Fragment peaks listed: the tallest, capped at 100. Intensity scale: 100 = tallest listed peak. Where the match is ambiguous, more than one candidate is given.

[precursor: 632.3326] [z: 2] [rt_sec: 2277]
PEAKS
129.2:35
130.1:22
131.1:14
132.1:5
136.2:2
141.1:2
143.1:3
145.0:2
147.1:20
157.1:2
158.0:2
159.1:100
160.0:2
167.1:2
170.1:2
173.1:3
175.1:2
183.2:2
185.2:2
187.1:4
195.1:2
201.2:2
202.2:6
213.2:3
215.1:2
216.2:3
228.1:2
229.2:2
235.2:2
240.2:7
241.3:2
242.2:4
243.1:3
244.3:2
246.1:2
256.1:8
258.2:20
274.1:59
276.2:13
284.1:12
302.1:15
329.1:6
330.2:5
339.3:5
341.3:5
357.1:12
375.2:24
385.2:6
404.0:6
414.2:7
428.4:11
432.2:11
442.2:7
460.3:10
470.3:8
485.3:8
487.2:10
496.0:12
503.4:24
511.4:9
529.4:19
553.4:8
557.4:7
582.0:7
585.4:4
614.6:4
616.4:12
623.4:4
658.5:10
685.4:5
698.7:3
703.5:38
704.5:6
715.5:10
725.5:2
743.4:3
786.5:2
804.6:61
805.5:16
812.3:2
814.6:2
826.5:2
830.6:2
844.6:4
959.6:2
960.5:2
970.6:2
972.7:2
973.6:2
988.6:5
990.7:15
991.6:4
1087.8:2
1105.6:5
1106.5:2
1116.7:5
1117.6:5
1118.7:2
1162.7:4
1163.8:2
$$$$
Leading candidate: TGDWTSIKVEK
How sure: 0.99
Next best: n/a
Chemical formula: C56H90N14O19
Calculated mass: 1262.6507 Da
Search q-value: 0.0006
From protein: Crh-like protein (FOXG_05950, A0A0J9WLB1)
Location: 268-278
Measured neutral mass: 1262.651 Da
Stretches of unproven order: none
Peaks accounted for:
ion	m/z
y1-H2O	129.2
b2-H2O	141.1
y1	147.1
a3	246.1
b3-H2O	256.1
y2-H2O	258.2
b3	274.1
y2	276.2
y3	375.2
a4	432.2
b4-H2O	442.2
b4	460.3
y4-H2O	485.3
y8++	496.0
y4	503.4
y9++	553.4
y5	616.4
p-H2O++	623.4
y6-H2O	685.4
y6	703.5
y6 isotope	704.5
b7-H2O	743.4
y7-H2O	786.5
y7	804.6
y7 isotope	805.5
b9-H2O	970.6
y8-NH3	973.6
b9	988.6
y8	990.7
y8 isotope	991.6
y9	1105.6
y9 isotope	1106.5
b10	1117.6
b10 isotope	1118.7
y10	1162.7
y10 isotope	1163.8

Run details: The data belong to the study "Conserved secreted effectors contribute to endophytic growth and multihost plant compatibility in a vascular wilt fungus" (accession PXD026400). The biological source of the sample is Fusarium oxysporum f. sp. lycopersici 4287. Experimental condition: strain: 4287; extract: secreted proteins, 3 kDa cutoff concentrate, in-gel trypsin digest. Digestion of the proteins employed trypsin. These spectra were measured on LTQ Orbitrap Elite. Low-resolution MS/MS; allow 0.5 m/z on fragment masses.